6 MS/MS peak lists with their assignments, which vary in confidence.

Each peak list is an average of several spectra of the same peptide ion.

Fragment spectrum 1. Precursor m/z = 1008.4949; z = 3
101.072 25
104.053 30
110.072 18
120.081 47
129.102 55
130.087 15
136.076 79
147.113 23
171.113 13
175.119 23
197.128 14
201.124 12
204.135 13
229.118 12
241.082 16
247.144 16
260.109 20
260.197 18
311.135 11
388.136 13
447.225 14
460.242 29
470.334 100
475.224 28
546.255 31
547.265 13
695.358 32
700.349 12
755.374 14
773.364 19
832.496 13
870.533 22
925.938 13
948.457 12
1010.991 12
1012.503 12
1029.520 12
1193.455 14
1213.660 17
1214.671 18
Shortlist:
1. EEELKAQQAM(+15.99)QLM(+15.99)QEGNYTDALPLLK (60%)
Explained peaks:
* 101.072 = imm Q
* 104.053 = imm M
* 129.102 = y1-H2O
* 130.087 = y1-NH3
* 136.076 = imm Y
* 147.113 = y1
* 241.082 = b2-H2O
* 260.197 = y2
* 388.136 = b3
* 470.334 = y4
* 700.349 = b6
* 870.533 = y8

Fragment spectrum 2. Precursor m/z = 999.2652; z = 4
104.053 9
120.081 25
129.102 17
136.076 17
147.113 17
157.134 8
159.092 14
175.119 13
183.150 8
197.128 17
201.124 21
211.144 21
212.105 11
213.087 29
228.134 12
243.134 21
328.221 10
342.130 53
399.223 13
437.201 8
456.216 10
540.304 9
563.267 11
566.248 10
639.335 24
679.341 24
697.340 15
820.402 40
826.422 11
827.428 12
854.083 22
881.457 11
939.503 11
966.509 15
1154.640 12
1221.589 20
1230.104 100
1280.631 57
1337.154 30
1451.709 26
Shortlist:
1. ELPDELLALVDIITPNETEAEKLTGIRVENDEDATK (60%)
Explained peaks:
* 129.102 = y1-H2O
* 147.113 = y1
* 183.150 = int(LP-CO)
* 211.144 = int(LP)
* 212.105 = int(PN)
* 213.087 = int(PD)
* 243.134 = b2
* 328.221 = int(IIT)
* 342.130 = int(PDE)
* 399.223 = int(ALVD)
* 437.201 = b4-H2O
* 563.267 = y5
* 566.248 = b5-H2O
* 639.335 = int(PDELLA)
* 697.340 = b6
* 820.402 = y22^3+
* 854.083 = y23^3+
* 881.457 = b8
* 1221.589 = y22-NH3^2+
* 1230.104 = y22^2+
* 1280.631 = y23^2+
* 1337.154 = y24^2+

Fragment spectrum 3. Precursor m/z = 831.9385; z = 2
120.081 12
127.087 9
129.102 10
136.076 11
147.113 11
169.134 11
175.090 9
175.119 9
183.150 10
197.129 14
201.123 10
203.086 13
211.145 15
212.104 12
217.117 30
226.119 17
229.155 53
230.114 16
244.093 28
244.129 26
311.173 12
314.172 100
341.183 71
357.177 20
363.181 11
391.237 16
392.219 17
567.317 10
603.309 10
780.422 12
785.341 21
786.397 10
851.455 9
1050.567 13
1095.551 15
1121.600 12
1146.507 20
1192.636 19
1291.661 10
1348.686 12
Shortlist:
1. EN(+0.98)IIAAAQAGASGYVVK (90%)
Modifications: deamidation on N2
Bond coverage: 6 of 16
Residues the ladder does not order: E1-I4, A7-Q8, G10-V16
Explained peaks:
* 129.102 = y1-H2O
* 136.076 = imm Y
* 147.113 = y1
* 229.155 = y2-NH3
* 780.422 = y8
* 851.455 = y9
* 1050.567 = y11
* 1121.600 = y12
* 1192.636 = y13

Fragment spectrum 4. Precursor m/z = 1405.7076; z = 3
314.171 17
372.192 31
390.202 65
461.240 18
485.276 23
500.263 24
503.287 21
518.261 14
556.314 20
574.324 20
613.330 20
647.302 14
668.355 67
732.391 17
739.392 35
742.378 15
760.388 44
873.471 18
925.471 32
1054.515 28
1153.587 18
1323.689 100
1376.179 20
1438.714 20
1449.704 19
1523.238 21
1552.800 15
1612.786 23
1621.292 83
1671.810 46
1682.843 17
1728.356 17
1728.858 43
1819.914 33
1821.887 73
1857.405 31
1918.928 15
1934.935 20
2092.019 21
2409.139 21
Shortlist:
1. ELFLAGEITPVFFGTALGNFGVDHMLDGLVEWAPAPMPR (99%)
Modifications: none
Bond coverage: 21 of 38
Residues the ladder does not order: E1-F3, G6-E7, P10-V11, G14-L17, G18-V22, M25-L26, G28-L29, P34-A35, P36-R39
Explained peaks:
* 372.192 = b3-H2O
* 390.202 = b3
* 485.276 = b4-H2O
* 500.263 = y4
* 503.287 = b4
* 556.314 = b5-H2O
* 574.324 = b5
* 613.330 = b6-H2O
* 668.355 = y6
* 732.391 = a7
* 739.392 = y7
* 742.378 = b7-H2O
* 760.388 = b7
* 873.471 = b8
* 925.471 = y8
* 1054.515 = y9
* 1153.587 = y10
* 1323.689 = y12
* 1376.179 = y26^2+
* 1438.714 = y13
* 1449.704 = y27^2+
* 1523.238 = y28^2+
* 1612.786 = y30-NH3^2+
* 1621.292 = y30^2+
* 1671.810 = y31^2+
* 1682.843 = y15
* 1728.356 = y32^2+
* 1728.858 = y32^2+ iso1
* 1819.914 = y16
* 1934.935 = y17
* 2409.139 = y22

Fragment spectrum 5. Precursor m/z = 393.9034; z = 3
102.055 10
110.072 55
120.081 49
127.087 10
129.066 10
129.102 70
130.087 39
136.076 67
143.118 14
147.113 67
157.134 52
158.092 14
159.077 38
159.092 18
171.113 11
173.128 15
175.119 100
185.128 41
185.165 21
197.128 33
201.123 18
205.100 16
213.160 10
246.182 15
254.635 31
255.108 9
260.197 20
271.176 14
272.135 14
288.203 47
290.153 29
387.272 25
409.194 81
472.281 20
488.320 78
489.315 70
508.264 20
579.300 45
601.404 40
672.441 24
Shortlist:
1. DRHVAITVLR (99%)
Modifications: none
Bond coverage: 8 of 9
Residues the ladder does not order: D1-R2
Explained peaks:
* 110.072 = imm H
* 143.118 = int(VA-CO)
* 157.134 = int(AI-CO)
* 158.092 = y1-NH3
* 171.113 = int(VA)
* 173.128 = int(TV-CO)
* 175.119 = y1
* 185.128 = int(AI)
* 185.165 = int(VL-CO)
* 201.123 = int(TV)
* 205.100 = b3^2+
* 213.160 = int(VL)
* 254.635 = b4^2+
* 255.108 = b2-NH3
* 271.176 = y2-NH3
* 272.135 = b2
* 288.203 = y2
* 290.153 = b5^2+
* 387.272 = y3
* 409.194 = b3
* 488.320 = y4
* 508.264 = b4
* 579.300 = b5
* 601.404 = y5
* 672.441 = y6

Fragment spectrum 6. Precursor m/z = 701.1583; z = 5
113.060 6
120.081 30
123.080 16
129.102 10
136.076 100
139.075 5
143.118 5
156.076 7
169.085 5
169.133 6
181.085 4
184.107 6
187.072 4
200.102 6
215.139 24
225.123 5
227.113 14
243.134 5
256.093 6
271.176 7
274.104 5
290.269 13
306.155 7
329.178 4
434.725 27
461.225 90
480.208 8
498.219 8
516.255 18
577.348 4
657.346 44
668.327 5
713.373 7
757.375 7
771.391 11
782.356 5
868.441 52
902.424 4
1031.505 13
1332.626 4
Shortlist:
1. EIADSIGAYLFVDMAHVAGLVAAGVYPNPVPHAH (90%)
Modifications: none
Bond coverage: 9 of 33
Residues the ladder does not order: E1-I2, A3-A8, Y9-V25, P29-V30, P31-H32
Explained peaks:
* 120.081 = imm F
* 136.076 = imm Y
* 156.076 = y1
* 187.072 = int(AD)
* 200.102 = int(AAG)
* 215.139 = a2
* 225.123 = b2-H2O
* 227.113 = y2
* 243.134 = b2
* 256.093 = int(ADS-H2O)
* 274.104 = int(ADS)
* 306.155 = int(PHA)
* 329.178 = y6^2+
* 434.725 = y8^2+
* 461.225 = y4
* 498.219 = b5-H2O
* 516.255 = y9^2+
* 657.346 = y6
* 668.327 = b7-H2O
* 757.375 = b8
* 771.391 = y7
* 868.441 = y8
* 902.424 = b9-H2O
* 1031.505 = y9

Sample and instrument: Source species: Escherichia coli. Peptide fragmentation: HCD.